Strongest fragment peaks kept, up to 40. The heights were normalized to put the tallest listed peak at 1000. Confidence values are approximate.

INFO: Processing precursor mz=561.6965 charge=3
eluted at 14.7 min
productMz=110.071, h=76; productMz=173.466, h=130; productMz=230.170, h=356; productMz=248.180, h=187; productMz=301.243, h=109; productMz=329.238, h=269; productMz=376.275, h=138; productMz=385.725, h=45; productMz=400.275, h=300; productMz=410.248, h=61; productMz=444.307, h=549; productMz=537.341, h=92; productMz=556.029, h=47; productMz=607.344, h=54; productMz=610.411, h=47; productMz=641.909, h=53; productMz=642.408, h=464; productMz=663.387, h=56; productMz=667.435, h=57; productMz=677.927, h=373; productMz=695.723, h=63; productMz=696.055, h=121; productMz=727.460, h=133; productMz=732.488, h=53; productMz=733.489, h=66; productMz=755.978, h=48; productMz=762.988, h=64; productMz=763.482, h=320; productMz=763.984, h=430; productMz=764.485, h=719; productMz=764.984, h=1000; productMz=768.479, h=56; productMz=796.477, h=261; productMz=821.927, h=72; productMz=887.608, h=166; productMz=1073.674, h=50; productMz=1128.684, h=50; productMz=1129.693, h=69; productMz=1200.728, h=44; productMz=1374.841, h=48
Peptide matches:
* [+229.1629]-VAPIGEPGK[+229.1629]K[+229.1629] - 99%
Chemical formula: C69[13C]12H138N15[15N]3O19 | Explained intensity: 45% | Bonds covered: 6 of 9 | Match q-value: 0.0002 | Species: Chaetomium thermophilum | Precursor neutral mass: 1682.068 Da
Ions assigned:
productMz=110.071, h=76, annotation=none; productMz=173.466, h=130, annotation=none; productMz=230.170, h=356, annotation=intact tag; productMz=248.180, h=187, annotation=none; productMz=301.243, h=109, annotation=a1; productMz=329.238, h=269, annotation=b1; productMz=376.275, h=138, annotation=y1; productMz=385.725, h=45, annotation=none; productMz=400.275, h=300, annotation=b2; productMz=410.248, h=61, annotation=none; productMz=444.307, h=549, annotation=y4++; productMz=537.341, h=92, annotation=y6++; productMz=556.029, h=47, annotation=none; productMz=607.344, h=54, annotation=none; productMz=610.411, h=47, annotation=b4; productMz=641.909, h=53, annotation=none; productMz=642.408, h=464, annotation=y8++; productMz=663.387, h=56, annotation=none; productMz=667.435, h=57, annotation=b5; productMz=677.927, h=373, annotation=y9++; productMz=695.723, h=63, annotation=none; productMz=696.055, h=121, annotation=none; productMz=727.460, h=133, annotation=none; productMz=732.488, h=53, annotation=none; productMz=733.489, h=66, annotation=none; productMz=755.978, h=48, annotation=none; productMz=762.988, h=64, annotation=none; productMz=763.482, h=320, annotation=none; productMz=763.984, h=430, annotation=none; productMz=764.485, h=719, annotation=none; productMz=764.984, h=1000, annotation=none; productMz=768.479, h=56, annotation=a6; productMz=796.477, h=261, annotation=b6; productMz=821.927, h=72, annotation=none; productMz=887.608, h=166, annotation=y4; productMz=1073.674, h=50, annotation=y6; productMz=1128.684, h=50, annotation=none; productMz=1129.693, h=69, annotation=none; productMz=1200.728, h=44, annotation=none; productMz=1374.841, h=48, annotation=none

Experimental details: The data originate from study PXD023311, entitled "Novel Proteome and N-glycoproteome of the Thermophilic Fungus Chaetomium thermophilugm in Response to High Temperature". The sample was prepared from Thermochaetoides thermophila. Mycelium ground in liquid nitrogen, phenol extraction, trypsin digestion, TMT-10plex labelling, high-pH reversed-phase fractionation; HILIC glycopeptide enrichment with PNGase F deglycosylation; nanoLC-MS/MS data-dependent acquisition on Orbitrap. Experimental condition: strain: CGMCC 3.17990; material: mycelium; medium: CCM medium; time: 3 days growth; temperature: 30, 50 and 55 °C mixed in one TMT set; fraction: 15. The proteins had been digested by trypsin. MS/MS on Q Exactive Plus, fragmentation by HCD.